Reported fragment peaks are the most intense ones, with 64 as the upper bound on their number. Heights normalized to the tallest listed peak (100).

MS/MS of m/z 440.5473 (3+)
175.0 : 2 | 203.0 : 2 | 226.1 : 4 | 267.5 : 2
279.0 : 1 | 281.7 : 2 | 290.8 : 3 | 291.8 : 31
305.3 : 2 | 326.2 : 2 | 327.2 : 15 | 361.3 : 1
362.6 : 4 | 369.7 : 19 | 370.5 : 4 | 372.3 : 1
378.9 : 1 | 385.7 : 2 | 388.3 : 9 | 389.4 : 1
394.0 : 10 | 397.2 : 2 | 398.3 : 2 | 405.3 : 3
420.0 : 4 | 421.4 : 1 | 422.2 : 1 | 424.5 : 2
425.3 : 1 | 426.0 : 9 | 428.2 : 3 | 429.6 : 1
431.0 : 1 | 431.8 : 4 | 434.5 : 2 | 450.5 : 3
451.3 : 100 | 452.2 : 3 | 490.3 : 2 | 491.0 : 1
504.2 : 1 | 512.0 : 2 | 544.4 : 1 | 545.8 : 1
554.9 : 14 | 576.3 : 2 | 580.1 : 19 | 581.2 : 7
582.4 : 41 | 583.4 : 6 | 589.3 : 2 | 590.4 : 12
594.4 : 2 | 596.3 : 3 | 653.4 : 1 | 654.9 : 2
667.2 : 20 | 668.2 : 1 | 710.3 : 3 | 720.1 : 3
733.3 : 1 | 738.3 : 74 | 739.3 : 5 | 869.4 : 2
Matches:
- YDDMAAAMK[TMTpro] - 99%
Modified residues: a TMTpro tag on K9
Elemental formula: C50[13C]7H91N11[15N]2O18S2
Calculated monoisotopic mass: 1318.6222 Da
Mass error: -1.6 ppm
Measured neutral mass: 1318.620 Da
Order not fixed by the main ion series: Y1-D3
Fragment annotation:
451.3 y(1) +K[TMTpro]
226.1 y(1)²⁺
582.4 y(2) +M
291.8 y(2)²⁺
327.2 y(3)²⁺ +A
398.3 y(5)²⁺ +AA
394.0 b(3) +YDD
596.3 b(5) +MA
667.2 b(6) +A
738.3 b(7) +A
369.7 b(7)²⁺
452.2 y(1) M+1
583.4 y(2) M+1
668.2 b(6) M+1
739.3 b(7) M+1

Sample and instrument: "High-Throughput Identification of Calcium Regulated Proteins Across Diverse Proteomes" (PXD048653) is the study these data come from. Organism: Homo sapiens. Proteome integral solubility alteration (PISA) thermal stability assays were used to find proteins whose thermostability changes with calcium, across human cell lysate, yeast lysate and mouse mitochondria. In these runs, HEK293T lysates treated with EGTA, calcium, magnesium or calcium plus magnesium were heated over a 42-62 °C gradient, and the soluble fractions were TMTpro-multiplexed and fractionated. Recorded for this sample: strain: HEK293T; material: cell lysate, soluble fraction after heating; treatment: thermal gradient 42-62 °C (PISA); fraction: 3. Digestion of the proteins employed trypsin. Instrument used: Orbitrap Eclipse. Fragmentation used: CID. Fragment masses are of low resolution, good to about 0.5 m/z.